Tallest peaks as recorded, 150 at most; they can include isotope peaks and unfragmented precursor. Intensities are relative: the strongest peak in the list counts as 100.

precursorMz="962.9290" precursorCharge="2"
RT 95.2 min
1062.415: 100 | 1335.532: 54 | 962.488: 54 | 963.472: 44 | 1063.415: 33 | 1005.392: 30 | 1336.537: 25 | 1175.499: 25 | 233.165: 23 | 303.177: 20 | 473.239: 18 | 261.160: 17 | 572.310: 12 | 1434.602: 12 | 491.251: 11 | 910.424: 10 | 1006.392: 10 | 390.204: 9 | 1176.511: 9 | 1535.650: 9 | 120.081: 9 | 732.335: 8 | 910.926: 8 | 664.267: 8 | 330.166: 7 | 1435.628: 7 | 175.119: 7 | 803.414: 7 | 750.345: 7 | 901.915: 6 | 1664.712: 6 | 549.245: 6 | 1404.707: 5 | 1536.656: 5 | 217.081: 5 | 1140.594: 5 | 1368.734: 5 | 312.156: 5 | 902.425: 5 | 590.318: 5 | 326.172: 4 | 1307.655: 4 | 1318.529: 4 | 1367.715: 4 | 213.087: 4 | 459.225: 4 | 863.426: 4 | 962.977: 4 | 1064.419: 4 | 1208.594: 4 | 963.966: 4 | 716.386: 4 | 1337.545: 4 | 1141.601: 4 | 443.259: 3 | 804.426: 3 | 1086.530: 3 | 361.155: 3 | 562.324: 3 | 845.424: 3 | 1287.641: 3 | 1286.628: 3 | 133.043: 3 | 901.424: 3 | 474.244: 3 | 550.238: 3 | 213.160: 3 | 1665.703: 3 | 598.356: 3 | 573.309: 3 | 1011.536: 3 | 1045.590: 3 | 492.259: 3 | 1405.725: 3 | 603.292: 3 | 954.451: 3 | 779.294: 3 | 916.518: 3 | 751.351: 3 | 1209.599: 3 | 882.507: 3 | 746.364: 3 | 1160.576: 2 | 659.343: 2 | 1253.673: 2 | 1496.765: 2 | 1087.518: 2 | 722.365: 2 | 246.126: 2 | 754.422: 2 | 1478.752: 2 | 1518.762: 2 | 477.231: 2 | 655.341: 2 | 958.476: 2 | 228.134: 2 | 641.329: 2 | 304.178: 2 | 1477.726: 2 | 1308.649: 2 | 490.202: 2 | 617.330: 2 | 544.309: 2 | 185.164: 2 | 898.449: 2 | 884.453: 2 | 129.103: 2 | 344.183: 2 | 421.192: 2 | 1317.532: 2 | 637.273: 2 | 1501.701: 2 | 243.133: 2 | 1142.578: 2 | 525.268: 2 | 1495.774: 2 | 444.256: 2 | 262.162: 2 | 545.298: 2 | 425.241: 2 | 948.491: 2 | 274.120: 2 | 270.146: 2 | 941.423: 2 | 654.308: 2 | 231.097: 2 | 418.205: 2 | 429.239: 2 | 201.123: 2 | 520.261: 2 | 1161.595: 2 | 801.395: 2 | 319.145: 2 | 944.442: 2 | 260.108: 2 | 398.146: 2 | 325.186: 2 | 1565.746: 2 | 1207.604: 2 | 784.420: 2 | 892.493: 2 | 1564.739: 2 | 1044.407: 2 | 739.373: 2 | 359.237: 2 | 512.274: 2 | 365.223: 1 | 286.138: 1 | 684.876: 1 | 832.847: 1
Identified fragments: 175.119 (y1 +R), 303.177 (y2 +Q), 418.205 (y3 +D), 549.245 (y4 +M), 664.267 (y5 +D), 779.294 (y6 +D), 1005.392 (y8 +PE), 1062.415 (y9 +G), 1175.499 (y10 +I), 1335.532 (y11 +C[+57.0215]), 1434.602 (y12 +V), 1535.650 (y13 +T), 832.847 (y14^2 +E), 261.160 (b2 +FI), 390.204 (b3 +E), 491.251 (b4 +T), 590.318 (b5 +V), 750.345 (b6 +C[+57.0215]), 863.426 (b7 +I), 1044.407 (y9-18), 1317.532 (y11-18), 473.239 (b4-18), 572.310 (b5-18), 732.335 (b6-18), 845.424 (b7-18), 233.165 (a2), 562.324 (a5), 201.123 (TV internal), 213.087 (ET-18 internal), 231.097 (ET internal), 243.133 (IE internal), 246.126 (C[+57.0215]I-28 internal), 260.108 (VC[+57.0215] internal), 274.120 (C[+57.0215]I internal), 312.156 (ETV-18 internal), 326.172 (IET-18 internal), 330.166 (ETV internal), 344.183 (IET internal), 361.155 (TVC[+57.0215] internal), 120.081 (imm. F), 133.043 (imm. C(cam)), 262.162 (b2+i), 304.178 (y2+i), 474.244 (b4-18+i), 492.259 (b4+i), 573.309 (b5-18+i), 751.351 (b6+i), 1006.392 (y8+i), 1063.415 (y9+i), 1064.419 (y9+2i), 1176.511 (y10+i), 1336.537 (y11+i), 1337.545 (y11+2i), 1536.656 (y13+i)
Likeliest peptide: FIETVC[+57.0215]IGPEDDMDQR (confidence 99%)
Chemical formula: C80H125N21O30S2
Precursor error: +4.8 ppm
Share of listed intensity explained: 60%
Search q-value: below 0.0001
Residues whose order the peaks leave open: F1-I2, P9-E10

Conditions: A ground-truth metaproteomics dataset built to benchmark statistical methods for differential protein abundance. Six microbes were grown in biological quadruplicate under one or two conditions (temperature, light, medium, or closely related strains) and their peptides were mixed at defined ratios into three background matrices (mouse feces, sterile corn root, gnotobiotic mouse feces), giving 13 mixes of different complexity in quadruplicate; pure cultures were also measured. The sample was digested using trypsin. Fragmentation was carried out by HCD, with Orbitrap Exploris 480 as the instrument.